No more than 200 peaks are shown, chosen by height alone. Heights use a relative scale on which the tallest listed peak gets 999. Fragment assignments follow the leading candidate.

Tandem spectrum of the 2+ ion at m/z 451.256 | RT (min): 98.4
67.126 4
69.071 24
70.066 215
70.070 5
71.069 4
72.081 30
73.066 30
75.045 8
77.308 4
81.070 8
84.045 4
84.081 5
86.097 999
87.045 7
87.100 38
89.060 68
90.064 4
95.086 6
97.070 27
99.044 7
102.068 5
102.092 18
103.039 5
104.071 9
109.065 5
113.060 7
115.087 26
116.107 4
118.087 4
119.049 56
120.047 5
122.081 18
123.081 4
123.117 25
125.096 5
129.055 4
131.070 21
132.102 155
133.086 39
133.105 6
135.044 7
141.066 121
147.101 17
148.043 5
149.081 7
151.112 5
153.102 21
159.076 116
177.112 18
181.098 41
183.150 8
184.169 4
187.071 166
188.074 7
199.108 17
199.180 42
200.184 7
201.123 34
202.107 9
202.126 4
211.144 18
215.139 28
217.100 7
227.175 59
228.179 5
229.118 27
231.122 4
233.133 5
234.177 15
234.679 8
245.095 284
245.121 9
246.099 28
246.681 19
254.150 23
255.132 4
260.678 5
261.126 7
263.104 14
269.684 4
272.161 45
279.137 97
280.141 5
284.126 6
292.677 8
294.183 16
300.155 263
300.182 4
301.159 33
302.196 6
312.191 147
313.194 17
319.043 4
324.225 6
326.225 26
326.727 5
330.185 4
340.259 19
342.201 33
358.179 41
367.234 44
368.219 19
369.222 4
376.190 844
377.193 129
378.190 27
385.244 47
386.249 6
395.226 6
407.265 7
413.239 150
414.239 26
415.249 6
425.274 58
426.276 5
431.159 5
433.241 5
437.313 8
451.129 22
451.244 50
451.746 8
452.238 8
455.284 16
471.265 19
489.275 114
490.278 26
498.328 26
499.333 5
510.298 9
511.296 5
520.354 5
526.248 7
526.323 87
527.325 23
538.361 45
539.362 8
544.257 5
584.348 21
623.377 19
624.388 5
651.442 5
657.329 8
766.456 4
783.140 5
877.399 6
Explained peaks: immonium L/I at 86.10; y3 at 376.19; int(PM(+15.99)) at 245.10; b3 at 300.16; immonium P at 70.07; b2 at 187.07; y1 at 132.10; b4 at 413.24; y3-CH4SO at 312.19; y3 M+1 at 377.19; a2 at 159.08; y4 at 489.28; y2 at 279.14; b5 at 526.32; int(II) at 227.18; y4-CH4SO at 425.27; a4 at 385.24; a3 at 272.16; y5-CH4SO at 538.36; int(II-CO) at 199.18; y3-H2O at 358.18; immonium L/I M+1 at 87.10; int(DI-CO) at 201.12; int(DII) at 342.20; b3 M+1 at 301.16; y2-CH4SO at 215.14; int(PM(+15.99)) M+1 at 246.10; int(DI) at 229.12; y4 M+1 at 490.28; a5 at 498.33; b4 M+1 at 414.24; b5 M+1 at 527.33; int(IIL) at 340.26; b6 at 623.38; y4-H2O at 471.27; int(LP) at 211.14; y3-CH4SO M+1 at 313.19; int(DIIL) at 455.28; y5-CH4SO M+1 at 539.36; int(LP-CO) at 183.15; int(IILP) at 437.31; b2 M+1 at 188.07; y2-H2O at 261.13; int(II-CO) M+1 at 200.18; int(PM(+15.99)-CO) at 217.10; b4-H2O at 395.23; a4 M+1 at 386.25; int(ILP) at 324.23; y1 M+1 at 133.11; y4-CH4SO M+1 at 426.28; a5 M+1 at 499.33; int(II) M+1 at 228.18; y2 M+1 at 280.14; y6-CH4SO at 651.44; immonium P M+1 at 71.07; int(DI-CO) M+1 at 202.13
Possible identities:
- ADIILPM(+15.99)L | very strong
Modified residues: oxidation on M7 | Neutral mass: 900.497 Da

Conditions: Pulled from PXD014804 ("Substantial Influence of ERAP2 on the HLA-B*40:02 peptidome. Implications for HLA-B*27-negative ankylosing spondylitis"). Sampled organism(s): Homo sapiens. Sample conditions: strain: HMy2.C1R transfected with HLA-B*40:02; material: B lymphoblastoid cells; extract: HLA class I-bound peptides (W6/32 immunoaffinity, acid elution). Data were acquired on peptides that had not been treated with a protease. Fragmentation was carried out by HCD, with Q Exactive as the instrument.